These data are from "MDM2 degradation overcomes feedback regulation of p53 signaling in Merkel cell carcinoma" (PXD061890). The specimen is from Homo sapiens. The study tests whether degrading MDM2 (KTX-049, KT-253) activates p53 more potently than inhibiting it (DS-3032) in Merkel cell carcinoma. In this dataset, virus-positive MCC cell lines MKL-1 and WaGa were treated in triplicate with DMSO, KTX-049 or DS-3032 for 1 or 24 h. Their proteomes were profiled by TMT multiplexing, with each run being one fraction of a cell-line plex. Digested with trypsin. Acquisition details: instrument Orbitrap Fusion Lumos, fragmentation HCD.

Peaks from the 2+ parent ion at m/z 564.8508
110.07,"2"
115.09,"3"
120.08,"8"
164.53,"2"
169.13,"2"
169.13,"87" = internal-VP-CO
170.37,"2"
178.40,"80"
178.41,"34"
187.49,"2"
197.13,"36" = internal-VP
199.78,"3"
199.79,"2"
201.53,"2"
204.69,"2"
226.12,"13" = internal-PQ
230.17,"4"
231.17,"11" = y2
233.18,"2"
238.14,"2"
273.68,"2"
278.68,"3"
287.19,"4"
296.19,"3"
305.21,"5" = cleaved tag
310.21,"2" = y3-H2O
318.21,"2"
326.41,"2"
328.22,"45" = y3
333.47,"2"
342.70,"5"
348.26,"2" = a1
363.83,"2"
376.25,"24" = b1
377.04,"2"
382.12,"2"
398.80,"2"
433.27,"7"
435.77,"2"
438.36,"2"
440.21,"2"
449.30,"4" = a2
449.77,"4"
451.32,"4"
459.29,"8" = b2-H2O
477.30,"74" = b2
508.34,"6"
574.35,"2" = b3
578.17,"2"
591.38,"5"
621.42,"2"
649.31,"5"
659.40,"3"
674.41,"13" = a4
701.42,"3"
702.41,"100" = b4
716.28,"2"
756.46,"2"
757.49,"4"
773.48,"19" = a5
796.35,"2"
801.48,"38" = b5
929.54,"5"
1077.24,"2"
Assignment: [TMTpro]-ATPQVPVL
Certainty: 99%
Modified residues: a TMTpro tag on the N-terminus | Elemental formula: C46[13C]7H90N10[15N]2O14 | Theoretical neutral mass: 1127.6875 Da | Precursor error: -0.4 ppm | Share of listed intensity explained: 67% | Bond coverage: 6 of 7 | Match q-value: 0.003 | Species: Homo sapiens | Residues the ladder does not order: V7-L8